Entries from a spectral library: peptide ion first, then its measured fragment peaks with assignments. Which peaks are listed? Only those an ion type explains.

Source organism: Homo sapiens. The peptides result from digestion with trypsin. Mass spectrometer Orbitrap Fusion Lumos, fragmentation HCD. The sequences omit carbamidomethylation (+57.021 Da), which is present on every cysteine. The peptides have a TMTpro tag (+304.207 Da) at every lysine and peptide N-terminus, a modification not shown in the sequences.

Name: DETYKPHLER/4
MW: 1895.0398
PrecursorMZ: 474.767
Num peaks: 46
110.072 11 H immonium
136.076 82 Y immonium
158.093 2 y1-NH3
175.119 24 y1
207.124 8 internal-PH-CO
215.139 1 internal-LE-CO
223.155 4 internal-HL-CO
235.119 28 internal-PH
243.134 1 internal-LE
251.151 6 internal-HL
277.656 37 y4 2+
287.135 2 y2-NH3
304.162 9 y2
305.215 53 tag ion
317.177 2 y5-H2O 2+
326.183 24 y5 2+
348.204 4 internal-PHL
361.892 1 y6 3+
362.182 2 internal-HLE-H2O
380.193 2 internal-HLE
400.219 4 y3-NH3
417.246 35 y3
420.242 26 b1
477.246 3 internal-PHLE
521.290 6 a2
530.364 3 internal-KP
537.279 6 y4-NH3
542.335 12 y6 2+
549.285 41 b2
554.305 37 y4
596.375 4 internal-YK
614.348 1 b5-H2O 2+
622.339 9 a3
623.353 26 b5 2+
632.323 22 b3-H2O
634.332 8 y5-NH3
650.333 59 b3
651.358 100 y5
674.390 4 y8 2+
697.422 2 internal-TYK
729.906 2 y9-H2O 2+
738.912 4 y9 2+
785.401 7 a4
795.387 2 b4-H2O
813.397 8 b4
826.465 1 internal-ETYK
Chance of being right: 99%